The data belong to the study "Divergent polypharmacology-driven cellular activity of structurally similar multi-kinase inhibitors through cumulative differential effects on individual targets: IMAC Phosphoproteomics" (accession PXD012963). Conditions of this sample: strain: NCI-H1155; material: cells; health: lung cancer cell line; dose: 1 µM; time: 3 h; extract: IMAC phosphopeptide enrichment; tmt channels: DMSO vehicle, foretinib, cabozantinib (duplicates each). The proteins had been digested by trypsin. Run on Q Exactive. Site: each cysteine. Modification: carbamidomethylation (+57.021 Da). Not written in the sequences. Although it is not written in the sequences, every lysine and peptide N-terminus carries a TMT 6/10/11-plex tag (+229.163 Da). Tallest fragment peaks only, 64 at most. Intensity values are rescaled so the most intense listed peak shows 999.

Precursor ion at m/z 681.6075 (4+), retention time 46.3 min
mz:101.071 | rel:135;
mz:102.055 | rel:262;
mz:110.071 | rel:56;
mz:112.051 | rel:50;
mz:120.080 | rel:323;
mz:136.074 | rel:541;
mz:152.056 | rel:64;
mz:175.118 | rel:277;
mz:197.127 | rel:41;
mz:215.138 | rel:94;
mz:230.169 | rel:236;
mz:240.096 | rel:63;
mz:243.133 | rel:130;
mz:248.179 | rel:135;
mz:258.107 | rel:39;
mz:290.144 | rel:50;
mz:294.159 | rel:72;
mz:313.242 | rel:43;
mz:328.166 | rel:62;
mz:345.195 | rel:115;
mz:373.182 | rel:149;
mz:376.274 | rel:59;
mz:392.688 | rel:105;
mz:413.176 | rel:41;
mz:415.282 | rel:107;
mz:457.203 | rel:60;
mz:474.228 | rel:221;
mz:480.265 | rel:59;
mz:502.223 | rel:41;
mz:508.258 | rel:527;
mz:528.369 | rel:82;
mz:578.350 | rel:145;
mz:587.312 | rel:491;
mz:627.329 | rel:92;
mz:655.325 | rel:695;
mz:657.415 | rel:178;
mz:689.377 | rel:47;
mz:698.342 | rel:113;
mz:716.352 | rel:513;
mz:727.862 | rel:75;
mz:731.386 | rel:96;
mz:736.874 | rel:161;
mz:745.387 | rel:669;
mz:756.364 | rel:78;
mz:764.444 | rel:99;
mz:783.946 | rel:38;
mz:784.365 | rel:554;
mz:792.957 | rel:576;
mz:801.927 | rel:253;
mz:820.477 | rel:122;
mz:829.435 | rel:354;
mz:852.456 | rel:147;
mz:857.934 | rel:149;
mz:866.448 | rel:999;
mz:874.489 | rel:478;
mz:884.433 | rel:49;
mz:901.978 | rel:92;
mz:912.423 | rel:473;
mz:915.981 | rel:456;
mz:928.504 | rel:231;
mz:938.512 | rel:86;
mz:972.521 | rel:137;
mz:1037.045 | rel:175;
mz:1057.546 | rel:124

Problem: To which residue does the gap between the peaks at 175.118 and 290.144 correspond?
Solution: A residue mass of 115.027, that of aspartate (D), matches the observed gap of 115.026.

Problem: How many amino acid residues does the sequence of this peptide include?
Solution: 18 residues in total.

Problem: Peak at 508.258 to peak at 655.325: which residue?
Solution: It works out to 147.067, which fits phenylalanine (F) (residue mass 147.068).

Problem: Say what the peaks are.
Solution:
- y1, 175.118
- y2, 290.144
- b1, 345.195
- b2, 508.258
- b3, 655.325
- b4, 784.365
- b5, 912.423
- b8²⁺, 745.387
- b9²⁺, 801.927
- b10²⁺, 866.448
- b11²⁺, 915.981
- b12²⁺, 972.521
- b13²⁺, 1037.045
- y3-H2O, 373.182
- y4-CH4SO, 474.228
- y5-CH4SO, 587.312
- y6-CH4SO, 716.352
- y7-CH4SO, 829.435
- y8-CH4SO, 928.504
- y9-CH4SO, 1057.546
- b8-NH3²⁺, 736.874
- b10-NH3²⁺, 857.934
- a2, 480.265
- a3, 627.329
- a5, 884.433
- internal IE-CO, 215.138
- internal EQ-H2O, 240.096
- internal IE, 243.133
- internal EQ, 258.107
- internal GK, 415.282
- internal GKI, 528.369
- internal YGK, 578.350
- immonium Q, 101.071
- immonium E, 102.055
- immonium F, 120.080
- immonium Y, 136.074
- cleaved tag, 230.169

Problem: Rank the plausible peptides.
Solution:
1. DYFEQYGKIEVIEIM[Oxidation]TDR (confidence 99%)

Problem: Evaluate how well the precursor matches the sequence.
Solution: The theoretical value, m/z 681.6055, yields a relative error of +2.9 ppm.

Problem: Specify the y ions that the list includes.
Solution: y1 and y2.